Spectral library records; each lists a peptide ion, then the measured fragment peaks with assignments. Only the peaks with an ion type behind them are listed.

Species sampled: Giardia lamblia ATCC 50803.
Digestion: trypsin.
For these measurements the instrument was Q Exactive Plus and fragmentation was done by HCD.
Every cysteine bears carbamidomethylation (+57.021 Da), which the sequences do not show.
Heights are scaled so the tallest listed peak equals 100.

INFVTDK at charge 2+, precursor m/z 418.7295
72.081	27	immonium V
74.061	6	immonium T
84.081	8	immonium K-NH3
86.097	100	immonium L/I
87.056	2	immonium N
88.040	2	immonium D
120.081	33	immonium F
129.102	11	y1-H2O
130.087	3	y1-NH3
147.113	8	y1
173.129	3	int(VT-CO)
183.112	5	int(VT-H2O)
200.139	2	a2
201.123	8	int(VT)
211.108	3	b2-NH3
228.135	7	b2
262.142	3	y2
363.187	10	y3
462.255	4	y4
609.324	8	y5
706.336	3	y6-NH3
723.367	5	y6
ID confidence: 99%

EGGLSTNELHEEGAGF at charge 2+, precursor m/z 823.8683
120.081	92	immonium F
159.076	17	a2
166.086	73	y1
169.061	28	b2-H2O
187.071	23	b2
216.097	24	a3
223.107	100	y2
228.134	29	int(GGL)
244.093	95	b3
258.145	20	int(GLS)
329.182	46	a4
339.166	24	b4-H2O
357.176	17	b4
426.199	31	b5-H2O
770.338	23	b8-H2O
859.387	42	y8
1203.525	25	y11
1290.556	59	y12
ID confidence: 99%

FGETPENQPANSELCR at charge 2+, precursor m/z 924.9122
133.043	2	immonium C(cam)
175.119	8	y1
177.102	2	a2
187.071	2	int(GE)
199.108	6	int(TP)
205.097	11	b2
213.087	5	int(ET-H2O)
227.103	9	int(PE)
231.097	4	int(ET)
243.110	2	int(NQ)
288.119	8	int(GET)
306.145	2	a3
334.140	11	b3
335.147	8	y2
341.146	10	int(PEN)
407.193	2	a4
417.176	6	b4-H2O
435.189	10	b4
448.233	6	y3
469.204	16	int(PENQ)
577.272	5	y4
661.285	4	b6
664.306	10	y5
698.814	2	y12-H2O++
699.313	8	y12-NH3++
707.822	34	y12++
757.318	2	b7-H2O
758.346	9	y13++
778.346	7	y6
849.384	5	y7
885.374	2	b8-H2O
886.357	8	b8-NH3
903.381	8	b8
916.402	5	prec-NH3++
928.434	2	y8-H2O
929.416	5	y8-NH3
946.440	100	y8
1056.492	2	y9-H2O
1057.474	5	y9-NH3
1074.493	15	y9
1171.522	4	y10-NH3
1188.539	14	y10
1317.584	5	y11
1397.603	5	y12-NH3
1414.637	47	y12
1515.684	4	y13
ID confidence: 99%